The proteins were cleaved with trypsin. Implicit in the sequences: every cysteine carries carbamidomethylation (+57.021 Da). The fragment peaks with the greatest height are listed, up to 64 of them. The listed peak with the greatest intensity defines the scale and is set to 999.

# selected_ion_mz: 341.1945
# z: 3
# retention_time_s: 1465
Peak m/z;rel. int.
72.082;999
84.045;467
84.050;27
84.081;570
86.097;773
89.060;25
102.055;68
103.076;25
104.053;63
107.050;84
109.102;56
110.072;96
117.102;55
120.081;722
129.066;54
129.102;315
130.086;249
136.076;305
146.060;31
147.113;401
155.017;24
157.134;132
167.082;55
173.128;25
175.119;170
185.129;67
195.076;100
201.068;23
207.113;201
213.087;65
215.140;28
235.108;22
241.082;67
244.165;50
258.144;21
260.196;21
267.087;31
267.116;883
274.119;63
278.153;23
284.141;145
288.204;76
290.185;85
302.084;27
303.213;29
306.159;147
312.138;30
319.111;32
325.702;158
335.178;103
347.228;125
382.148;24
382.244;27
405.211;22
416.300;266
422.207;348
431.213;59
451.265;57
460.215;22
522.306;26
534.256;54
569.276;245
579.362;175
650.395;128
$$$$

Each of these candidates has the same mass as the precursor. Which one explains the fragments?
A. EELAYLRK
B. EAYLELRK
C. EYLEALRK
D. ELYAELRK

Candidate A. Match counts for b and y ions: 8 for A, 3 for B, 3 for C and 3 for D.

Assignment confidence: confident
Matched peaks: 147.113: y1 +K, 303.213: y2 +R, 416.300: y3 +L, 579.362: y4 +Y, 290.185: y4++, 650.395: y5 +A, 325.702: y5++, 382.244: y6++ +L, 129.102: y1-H2O, 130.086: y1-NH3, 241.082: b2-H2O, 102.055: a1, 84.045: imm. E-H2O, 84.081: imm. K-NH3, 86.097: imm. L/I, 136.076: imm. Y